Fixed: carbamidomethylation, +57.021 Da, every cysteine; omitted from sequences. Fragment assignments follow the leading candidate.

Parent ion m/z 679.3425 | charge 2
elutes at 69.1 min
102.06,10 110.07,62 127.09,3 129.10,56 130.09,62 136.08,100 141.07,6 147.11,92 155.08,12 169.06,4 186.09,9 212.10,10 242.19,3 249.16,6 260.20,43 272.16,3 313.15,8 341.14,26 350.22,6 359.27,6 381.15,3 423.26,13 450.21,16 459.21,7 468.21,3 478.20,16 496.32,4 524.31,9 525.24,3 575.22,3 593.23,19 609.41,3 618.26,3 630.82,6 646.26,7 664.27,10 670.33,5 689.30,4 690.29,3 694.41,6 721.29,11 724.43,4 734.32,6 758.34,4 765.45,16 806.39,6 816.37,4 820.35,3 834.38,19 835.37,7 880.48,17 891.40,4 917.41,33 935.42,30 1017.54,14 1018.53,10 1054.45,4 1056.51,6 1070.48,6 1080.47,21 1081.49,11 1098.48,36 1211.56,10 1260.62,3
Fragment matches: 147.11 [y1] | 260.20 [y2] | 423.26 [y3] | 524.31 [y4] | 694.41 [y6] | 765.45 [y7] | 880.48 [y8] | 1017.54 [y9] | 1260.62 [y12] | 630.82 [y12++] | 155.08 [b2] | 212.10 [b3] | 341.14 [b4] | 478.20 [b5] | 593.23 [b6] | 664.27 [b7] | 721.29 [b8] | 935.42 [b10] | 468.21 [b10++] | 1098.48 [b11] | 1211.56 [b12] | 129.10 [y1-H2O] | 130.09 [y1-NH3] | 242.19 [y2-H2O] | 575.22 [b6-H2O] | 646.26 [b7-H2O] | 816.37 [b9-H2O] | 917.41 [b10-H2O] | 459.21 [b10-H2O++] | 1080.47 [b11-H2O] | 127.09 [a2] | 313.15 [a4] | 450.21 [a5] | 670.33 [parent-H2O++] | 272.16 [internal-GLT] | 381.15 [internal-GGEH] | 102.06 [E immonium] | 110.07 [H immonium] | 136.08 [Y immonium]
Sequences that fit:
1. PGGEHDAGLTYIK [99%]
Mods: none; Elemental formula: C60H92N16O20; Monoisotopic mass: 1356.6674 Da; Backbone bonds with an ion: 12 of 12; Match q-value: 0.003; Organism: Helicobacter pylori; Neutral mass: 1356.670 Da; Stretches of unproven order: none

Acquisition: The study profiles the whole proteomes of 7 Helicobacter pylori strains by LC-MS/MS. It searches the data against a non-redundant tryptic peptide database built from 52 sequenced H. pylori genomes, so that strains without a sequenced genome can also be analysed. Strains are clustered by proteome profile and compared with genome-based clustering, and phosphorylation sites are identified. The sample was digested using trypsin.